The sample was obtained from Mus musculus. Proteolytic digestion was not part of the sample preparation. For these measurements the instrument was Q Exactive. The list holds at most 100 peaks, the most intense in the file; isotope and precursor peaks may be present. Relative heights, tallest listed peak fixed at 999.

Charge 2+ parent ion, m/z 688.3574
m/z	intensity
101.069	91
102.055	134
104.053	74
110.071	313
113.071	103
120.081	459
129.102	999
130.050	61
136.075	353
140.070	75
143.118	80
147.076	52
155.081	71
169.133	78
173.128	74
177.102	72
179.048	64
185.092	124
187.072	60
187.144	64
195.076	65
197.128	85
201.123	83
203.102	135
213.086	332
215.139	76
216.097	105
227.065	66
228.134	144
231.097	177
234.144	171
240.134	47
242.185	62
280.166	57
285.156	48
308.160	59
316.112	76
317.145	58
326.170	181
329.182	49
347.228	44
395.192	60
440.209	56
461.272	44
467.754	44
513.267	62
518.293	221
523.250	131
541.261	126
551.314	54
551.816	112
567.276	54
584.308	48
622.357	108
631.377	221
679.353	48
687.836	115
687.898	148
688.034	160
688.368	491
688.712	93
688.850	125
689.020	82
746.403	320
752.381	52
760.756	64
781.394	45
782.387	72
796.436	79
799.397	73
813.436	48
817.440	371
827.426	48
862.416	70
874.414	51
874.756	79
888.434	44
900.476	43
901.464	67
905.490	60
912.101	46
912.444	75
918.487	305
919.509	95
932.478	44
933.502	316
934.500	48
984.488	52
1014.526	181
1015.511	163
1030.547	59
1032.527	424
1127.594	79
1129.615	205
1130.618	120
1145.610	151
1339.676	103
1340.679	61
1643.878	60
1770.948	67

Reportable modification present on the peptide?
Nope.

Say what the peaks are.
102.055 [a1], 203.102 [a2], 213.086 [b2-H2O], 231.097 [b2], 234.144 [y2], 285.156 [internal LGN], 326.170 [b3-H2O], 329.182 [internal TLN], 347.228 [y3], 440.209 [b4-H2O], 461.272 [y4], 518.293 [y5], 541.261 [b5-H2O], 631.377 [y6], 679.353 [precursor-H2O^2], 746.403 [y7], 817.440 [y8], 900.476 [y9-H2O], 901.464 [y9-NH3], 918.487 [y9], 1014.526 [y10-H2O], 1015.511 [y10-NH3], 1032.527 [y10], 1127.594 [y11-H2O], 1145.610 [y11]

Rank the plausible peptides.
ETLNTADLGNLKS - confident

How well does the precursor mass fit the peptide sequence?
Theory gives m/z 688.3568; the error is then +0.9 ppm.

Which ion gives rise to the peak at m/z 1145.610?
m/z 1145.610 = y11; the last 11 residues (LNTADLGNLKS), charge 1+.

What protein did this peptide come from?
BPI fold-containing family A member 2 (Bpifa2, P07743), residues 68 to 80.

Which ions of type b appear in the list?
b2.